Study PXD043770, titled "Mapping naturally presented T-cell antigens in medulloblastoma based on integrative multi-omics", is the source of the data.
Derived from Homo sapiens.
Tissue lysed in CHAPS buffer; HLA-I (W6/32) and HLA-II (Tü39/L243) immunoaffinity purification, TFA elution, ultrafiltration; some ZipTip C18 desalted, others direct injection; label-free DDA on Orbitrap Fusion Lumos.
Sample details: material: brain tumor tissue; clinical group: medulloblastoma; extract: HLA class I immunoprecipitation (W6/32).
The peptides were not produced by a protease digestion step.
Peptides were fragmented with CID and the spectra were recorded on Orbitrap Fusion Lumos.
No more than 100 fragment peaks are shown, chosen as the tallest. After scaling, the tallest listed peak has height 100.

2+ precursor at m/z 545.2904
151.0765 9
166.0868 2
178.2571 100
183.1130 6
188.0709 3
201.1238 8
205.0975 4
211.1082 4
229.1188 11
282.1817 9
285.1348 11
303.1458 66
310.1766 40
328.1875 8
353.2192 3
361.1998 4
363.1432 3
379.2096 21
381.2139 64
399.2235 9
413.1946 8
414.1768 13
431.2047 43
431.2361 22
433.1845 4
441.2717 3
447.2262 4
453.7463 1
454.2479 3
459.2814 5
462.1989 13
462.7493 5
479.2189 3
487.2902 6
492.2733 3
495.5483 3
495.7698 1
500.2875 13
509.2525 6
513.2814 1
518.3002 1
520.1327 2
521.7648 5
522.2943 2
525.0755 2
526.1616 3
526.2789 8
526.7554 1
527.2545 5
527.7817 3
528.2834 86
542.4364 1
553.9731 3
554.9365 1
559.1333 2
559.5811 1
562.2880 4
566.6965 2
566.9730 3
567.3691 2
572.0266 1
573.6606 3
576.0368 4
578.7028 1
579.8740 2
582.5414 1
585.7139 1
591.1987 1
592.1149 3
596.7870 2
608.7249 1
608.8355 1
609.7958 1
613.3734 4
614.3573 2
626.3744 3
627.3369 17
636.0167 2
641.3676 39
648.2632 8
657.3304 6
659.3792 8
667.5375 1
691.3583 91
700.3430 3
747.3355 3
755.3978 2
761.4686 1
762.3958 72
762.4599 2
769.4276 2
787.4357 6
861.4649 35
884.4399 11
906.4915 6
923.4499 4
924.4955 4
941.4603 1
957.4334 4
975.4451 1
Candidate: EVVAFIQHF
Certainty: secure, 99%
Also possible: none found
Molecular formula: C53H76N12O13
Error: +0.7 ppm
Share of listed intensity explained: 66%
Bonds covered: 6 of 8
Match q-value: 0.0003
Protein match: Intermembrane lipid transfer protein VPS13D (VPS13D, Q5THJ4)
Protein's organism: Homo sapiens
Neutral mass: 1088.566 Da
Matched peaks: y1 = 166.0868; a2 = 201.1238; b2-18 = 211.1082; b2 = 229.1188; y2-18 = 285.1348; y2 = 303.1458; b3-18 = 310.1766; b3 = 328.1875; int(IQH) = 379.2096; b4-18 = 381.2139; b4 = 399.2235; y3-18 = 413.1946; y3-17 = 414.1768; y3 = 431.2047; y7(2+) = 431.2361; b8-18(2+) = 453.7463; b8(2+) = 462.7493; y4-18 = 526.2789; b5-18 = 528.2834; b6-18 = 641.3676; b6 = 659.3792; y5 = 691.3583; y6 = 762.3958; b7-18 = 769.4276; b7 = 787.4357; y7 = 861.4649; b8-18 = 906.4915; b8 = 924.4955